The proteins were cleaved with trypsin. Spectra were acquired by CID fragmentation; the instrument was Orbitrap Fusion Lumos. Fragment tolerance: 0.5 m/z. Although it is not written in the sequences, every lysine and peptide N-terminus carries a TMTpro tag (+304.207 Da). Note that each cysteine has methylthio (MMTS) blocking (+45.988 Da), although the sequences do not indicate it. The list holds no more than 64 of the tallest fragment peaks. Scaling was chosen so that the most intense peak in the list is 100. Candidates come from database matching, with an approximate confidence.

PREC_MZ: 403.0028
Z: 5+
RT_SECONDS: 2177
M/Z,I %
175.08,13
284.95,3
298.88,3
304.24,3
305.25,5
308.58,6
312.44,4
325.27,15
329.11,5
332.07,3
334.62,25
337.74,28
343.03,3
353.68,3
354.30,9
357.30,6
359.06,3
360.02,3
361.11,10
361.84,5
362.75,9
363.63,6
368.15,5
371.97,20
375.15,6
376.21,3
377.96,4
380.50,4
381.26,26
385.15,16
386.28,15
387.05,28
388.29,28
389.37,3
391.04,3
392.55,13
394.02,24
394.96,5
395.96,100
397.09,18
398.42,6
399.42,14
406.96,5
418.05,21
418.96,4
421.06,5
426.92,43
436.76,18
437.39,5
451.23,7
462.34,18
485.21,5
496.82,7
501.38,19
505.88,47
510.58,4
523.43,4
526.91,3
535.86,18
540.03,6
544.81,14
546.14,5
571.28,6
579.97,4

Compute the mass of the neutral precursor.
2009.978 Da. Working: subtract the proton mass 1.00728 from the m/z, then multiply by 5.

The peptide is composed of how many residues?
14 residues.

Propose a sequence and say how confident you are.
1) AFHDPESAQQHFHR: 99%

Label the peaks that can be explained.
175.08: y1, 362.75: y5 2+, 426.92: y6 2+, 462.34: y7 2+, 505.88: y8 2+, 337.74: y8 3+, 523.43: b2, 436.76: b5 2+, 501.38: b6 2+, 544.81: b7 2+, 399.42: precursor-H2O 5+

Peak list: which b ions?
b2, b5, b6 and b7.